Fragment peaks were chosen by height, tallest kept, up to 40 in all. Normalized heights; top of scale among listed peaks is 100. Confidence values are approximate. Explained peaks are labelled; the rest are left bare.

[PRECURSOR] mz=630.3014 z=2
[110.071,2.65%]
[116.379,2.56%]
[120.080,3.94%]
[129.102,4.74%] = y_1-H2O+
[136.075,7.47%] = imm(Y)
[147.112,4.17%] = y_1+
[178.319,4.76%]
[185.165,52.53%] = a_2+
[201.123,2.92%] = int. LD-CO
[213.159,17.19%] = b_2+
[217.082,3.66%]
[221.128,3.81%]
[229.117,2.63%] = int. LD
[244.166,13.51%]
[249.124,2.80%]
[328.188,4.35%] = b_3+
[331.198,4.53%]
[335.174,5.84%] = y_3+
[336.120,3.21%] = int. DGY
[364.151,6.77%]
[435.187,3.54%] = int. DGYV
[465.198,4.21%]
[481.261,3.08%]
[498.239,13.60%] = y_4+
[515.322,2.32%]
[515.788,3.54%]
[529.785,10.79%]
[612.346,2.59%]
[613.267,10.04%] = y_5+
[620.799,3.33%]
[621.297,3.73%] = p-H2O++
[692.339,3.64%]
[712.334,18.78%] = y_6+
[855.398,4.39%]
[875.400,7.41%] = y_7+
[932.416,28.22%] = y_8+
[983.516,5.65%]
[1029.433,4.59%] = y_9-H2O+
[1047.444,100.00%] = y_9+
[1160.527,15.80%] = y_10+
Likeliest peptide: VLDGYVDYGMK
Probability: 99%
Alternatives: none in contention
Chemical formula: C57H86N12O18S
Theoretical neutral mass: 1258.5904 Da
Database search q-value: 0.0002
Precursor neutral mass: 1258.588 Da
Residues whose order the peaks leave open: G9-M10

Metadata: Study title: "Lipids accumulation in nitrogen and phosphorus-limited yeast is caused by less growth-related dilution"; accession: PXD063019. Species listed for the study: Yarrowia lipolytica and Rhodotorula toruloides. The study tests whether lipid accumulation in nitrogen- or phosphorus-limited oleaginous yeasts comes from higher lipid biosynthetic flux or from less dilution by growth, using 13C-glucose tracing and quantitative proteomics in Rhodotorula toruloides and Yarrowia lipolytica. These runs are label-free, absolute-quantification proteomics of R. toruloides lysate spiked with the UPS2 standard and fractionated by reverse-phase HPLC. Sample details: strain: IFO0880; material: cells; method: label-free data-dependent acquisition, Orbitrap Fusion Lumos. Digestion: trypsin. Fragmentation by HCD.